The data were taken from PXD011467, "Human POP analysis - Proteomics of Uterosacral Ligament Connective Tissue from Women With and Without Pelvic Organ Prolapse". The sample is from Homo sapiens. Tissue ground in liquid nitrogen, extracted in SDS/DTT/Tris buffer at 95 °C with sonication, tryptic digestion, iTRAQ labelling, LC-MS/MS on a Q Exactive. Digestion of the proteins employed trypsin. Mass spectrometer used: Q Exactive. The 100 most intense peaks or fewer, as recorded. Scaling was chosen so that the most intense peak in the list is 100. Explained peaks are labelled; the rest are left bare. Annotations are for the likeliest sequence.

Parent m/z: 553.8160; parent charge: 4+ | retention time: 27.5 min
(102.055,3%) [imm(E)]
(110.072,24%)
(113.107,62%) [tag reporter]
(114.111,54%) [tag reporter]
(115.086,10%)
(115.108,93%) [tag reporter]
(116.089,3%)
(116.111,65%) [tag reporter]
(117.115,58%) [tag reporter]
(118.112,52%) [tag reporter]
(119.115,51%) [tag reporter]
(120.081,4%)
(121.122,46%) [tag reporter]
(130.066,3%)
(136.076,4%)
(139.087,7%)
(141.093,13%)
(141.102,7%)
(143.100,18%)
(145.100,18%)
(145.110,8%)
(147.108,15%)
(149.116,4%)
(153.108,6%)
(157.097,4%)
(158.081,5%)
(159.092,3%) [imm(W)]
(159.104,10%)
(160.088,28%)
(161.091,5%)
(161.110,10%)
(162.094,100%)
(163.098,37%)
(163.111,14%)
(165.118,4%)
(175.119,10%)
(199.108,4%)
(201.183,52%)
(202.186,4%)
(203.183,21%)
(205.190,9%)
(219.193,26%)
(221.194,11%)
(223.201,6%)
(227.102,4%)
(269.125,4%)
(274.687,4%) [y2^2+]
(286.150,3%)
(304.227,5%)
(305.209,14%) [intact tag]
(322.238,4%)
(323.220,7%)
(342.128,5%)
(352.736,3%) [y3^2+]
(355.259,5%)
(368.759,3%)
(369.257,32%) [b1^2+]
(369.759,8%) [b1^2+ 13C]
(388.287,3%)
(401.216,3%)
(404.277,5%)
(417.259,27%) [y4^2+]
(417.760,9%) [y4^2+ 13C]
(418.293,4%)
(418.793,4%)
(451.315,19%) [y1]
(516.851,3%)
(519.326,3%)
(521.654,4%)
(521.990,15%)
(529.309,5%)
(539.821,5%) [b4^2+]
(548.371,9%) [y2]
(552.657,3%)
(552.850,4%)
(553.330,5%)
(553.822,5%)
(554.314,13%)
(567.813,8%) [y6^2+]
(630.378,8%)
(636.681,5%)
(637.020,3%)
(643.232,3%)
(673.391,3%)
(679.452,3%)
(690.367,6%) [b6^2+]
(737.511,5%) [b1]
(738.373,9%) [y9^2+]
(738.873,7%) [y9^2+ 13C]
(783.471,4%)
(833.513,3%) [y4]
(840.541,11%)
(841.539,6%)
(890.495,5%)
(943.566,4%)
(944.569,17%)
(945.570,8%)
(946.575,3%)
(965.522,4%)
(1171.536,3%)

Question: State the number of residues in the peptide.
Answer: The peptide has 10 residues.

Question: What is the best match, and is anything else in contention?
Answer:
- (itraq8)-K(itraq8)PEDWDERPK(itraq8) [firm]

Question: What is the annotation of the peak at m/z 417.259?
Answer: m/z 417.259 is labelled y4^2+, which refers to the last 4 residues (ERPK), charge 2+.

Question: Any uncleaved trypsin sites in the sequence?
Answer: No missed sites.